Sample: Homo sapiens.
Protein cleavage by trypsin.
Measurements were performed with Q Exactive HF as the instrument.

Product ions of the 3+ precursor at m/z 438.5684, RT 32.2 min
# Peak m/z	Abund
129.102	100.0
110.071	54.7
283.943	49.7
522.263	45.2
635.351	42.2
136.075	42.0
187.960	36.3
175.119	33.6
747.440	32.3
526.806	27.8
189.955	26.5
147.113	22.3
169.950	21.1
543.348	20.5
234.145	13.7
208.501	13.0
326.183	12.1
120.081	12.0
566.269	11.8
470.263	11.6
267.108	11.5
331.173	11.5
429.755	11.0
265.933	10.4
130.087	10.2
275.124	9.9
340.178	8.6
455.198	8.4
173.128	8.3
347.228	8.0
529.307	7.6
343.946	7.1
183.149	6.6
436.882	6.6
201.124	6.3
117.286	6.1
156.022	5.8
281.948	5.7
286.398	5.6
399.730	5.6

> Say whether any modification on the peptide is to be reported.
No reportable modification.

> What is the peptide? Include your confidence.
- HEGNKIIAFER | 0.90

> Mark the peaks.
m/z 175.119: y1
m/z 522.263: y4
m/z 635.351: y5
m/z 267.108: b2
m/z 566.269: b5
m/z 340.178: b6++
m/z 275.124: b5-NH3++
m/z 331.173: b6-H2O++
m/z 110.071: immonium H
m/z 120.081: immonium F